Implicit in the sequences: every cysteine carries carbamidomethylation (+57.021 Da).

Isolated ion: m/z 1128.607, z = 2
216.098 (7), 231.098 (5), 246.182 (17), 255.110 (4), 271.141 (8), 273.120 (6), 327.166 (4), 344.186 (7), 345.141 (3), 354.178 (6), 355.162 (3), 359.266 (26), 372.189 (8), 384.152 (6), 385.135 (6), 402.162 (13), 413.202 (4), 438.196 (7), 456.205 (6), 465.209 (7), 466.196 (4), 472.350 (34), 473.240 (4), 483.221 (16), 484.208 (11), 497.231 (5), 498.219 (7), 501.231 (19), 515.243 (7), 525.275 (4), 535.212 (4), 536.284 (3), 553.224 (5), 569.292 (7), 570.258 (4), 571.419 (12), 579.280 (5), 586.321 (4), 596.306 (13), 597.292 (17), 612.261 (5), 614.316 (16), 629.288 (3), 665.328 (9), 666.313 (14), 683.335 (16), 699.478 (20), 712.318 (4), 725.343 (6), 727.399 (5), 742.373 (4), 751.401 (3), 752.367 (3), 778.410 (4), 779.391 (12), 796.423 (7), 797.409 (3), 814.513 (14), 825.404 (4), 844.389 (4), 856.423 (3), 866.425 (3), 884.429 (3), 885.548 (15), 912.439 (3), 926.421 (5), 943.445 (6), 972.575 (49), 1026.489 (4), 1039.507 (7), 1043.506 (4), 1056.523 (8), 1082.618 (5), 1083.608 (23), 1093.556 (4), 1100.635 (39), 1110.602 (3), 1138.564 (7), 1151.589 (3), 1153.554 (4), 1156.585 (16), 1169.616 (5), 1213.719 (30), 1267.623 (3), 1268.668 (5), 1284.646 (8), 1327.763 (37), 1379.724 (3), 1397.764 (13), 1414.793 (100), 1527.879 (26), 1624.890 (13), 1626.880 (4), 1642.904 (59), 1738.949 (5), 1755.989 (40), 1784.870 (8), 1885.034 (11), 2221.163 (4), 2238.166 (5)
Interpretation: VGNTELS[Formyl]ISNLQSADQVLLVK (prob. 90%)
Mods: formylation on S7 | Chemical formula: C97H166N26O35 | Theoretical neutral mass: 2255.2009 Da | Intensity explained: 74% | Bond coverage: 17 of 20 | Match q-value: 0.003 | Measured neutral mass: 2255.199 Da
Peaks accounted for: 216.098 (internal NT) | 231.098 (internal TE) | 246.182 (y2) | 255.110 (internal GNT-H2O) | 271.141 (b3) | 273.120 (internal GNT) | 345.141 (internal NTE) | 354.178 (b4-H2O) | 355.162 (b4-NH3) | 359.266 (y3) | 372.189 (b4) | 402.162 (internal GNTE) | 472.350 (y4) | 473.240 (a5) | 483.221 (b5-H2O) | 484.208 (b5-NH3) | 501.231 (b5) | 571.419 (y5) | 586.321 (a6) | 596.306 (b6-H2O) | 597.292 (b6-NH3) | 614.316 (b6) | 699.478 (y6) | 712.318 (b7-NH3) | 814.513 (y7) | 825.404 (b8-NH3) | 885.548 (y8) | 912.439 (b9-NH3) | 972.575 (y9) | 1043.506 (b10) | 1082.618 (y10-H2O) | 1083.608 (y10-NH3) | 1100.635 (y10) | 1156.585 (b11) | 1213.719 (y11) | 1267.623 (b12-NH3) | 1284.646 (b12) | 1327.763 (y12) | 1397.764 (y13-NH3) | 1414.793 (y13) | 1527.879 (y14) | 1624.890 (y15-H2O) | 1642.904 (y15) | 1738.949 (y16-NH3) | 1755.989 (y16) | 1784.870 (b17) | 1885.034 (y17)

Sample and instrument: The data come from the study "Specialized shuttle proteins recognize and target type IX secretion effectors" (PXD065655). Source species: Flavobacterium johnsoniae. Cells cross-linked with DSSO, lysed in DDM, anti-GFP agarose pull-down, short SDS-PAGE stacking, in-gel trypsin digest; nanoLC C18 50 cm, Q Exactive Plus, data-dependent top-10 HCD, label-free quantification. Cleavage enzyme: trypsin. The peptides were measured on Q Exactive Plus. Fragment peaks have been charge-reduced to 1+ wherever their charge could be determined.